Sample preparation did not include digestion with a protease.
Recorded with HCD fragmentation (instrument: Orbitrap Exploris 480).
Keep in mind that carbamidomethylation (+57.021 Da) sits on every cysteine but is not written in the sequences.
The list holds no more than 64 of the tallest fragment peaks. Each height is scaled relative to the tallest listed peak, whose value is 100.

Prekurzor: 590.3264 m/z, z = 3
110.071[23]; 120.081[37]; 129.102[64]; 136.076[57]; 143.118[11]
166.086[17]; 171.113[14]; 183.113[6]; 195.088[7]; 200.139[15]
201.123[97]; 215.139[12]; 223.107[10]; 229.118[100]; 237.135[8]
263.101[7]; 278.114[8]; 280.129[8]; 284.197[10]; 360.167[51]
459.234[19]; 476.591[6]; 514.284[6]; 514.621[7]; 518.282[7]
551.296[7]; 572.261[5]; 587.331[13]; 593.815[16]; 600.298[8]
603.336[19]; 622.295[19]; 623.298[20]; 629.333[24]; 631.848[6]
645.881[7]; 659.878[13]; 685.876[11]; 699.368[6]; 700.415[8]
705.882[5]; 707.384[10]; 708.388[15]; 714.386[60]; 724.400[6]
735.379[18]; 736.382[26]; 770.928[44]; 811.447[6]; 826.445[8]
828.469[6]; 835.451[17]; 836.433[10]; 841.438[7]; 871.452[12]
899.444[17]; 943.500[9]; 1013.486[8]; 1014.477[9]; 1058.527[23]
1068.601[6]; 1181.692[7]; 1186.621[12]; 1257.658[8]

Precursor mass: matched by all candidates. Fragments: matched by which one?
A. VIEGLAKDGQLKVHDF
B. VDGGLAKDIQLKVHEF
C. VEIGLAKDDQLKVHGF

C; VEIGLAKDDQLKVHGF.

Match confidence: high
Interpreted peaks:
- y1, 166.086
- y2, 223.107
- y3, 360.167
- y4, 459.234
- y5, 587.331
- y6, 700.415
- y7, 828.469
- y8, 943.500
- y9, 1058.527
- y10, 1186.621
- y10^2, 593.815
- y11, 1257.658
- y11^2, 629.333
- y12^2, 685.876
- y13^2, 714.386
- y13^3, 476.591
- y14^2, 770.928
- y14^3, 514.284
- y15^2, 835.451
- b2, 229.118
- y7-NH3, 811.447
- y15-H2O^2, 826.445
- a2, 201.123
- internal IG-CO, 143.118
- internal IG, 171.113
- internal HG, 195.088
- internal AK, 200.139
- internal VH, 237.135
- internal IGL, 284.197
- Imm-H, 110.071
- Imm-F, 120.081
- y14^3 iso1, 514.621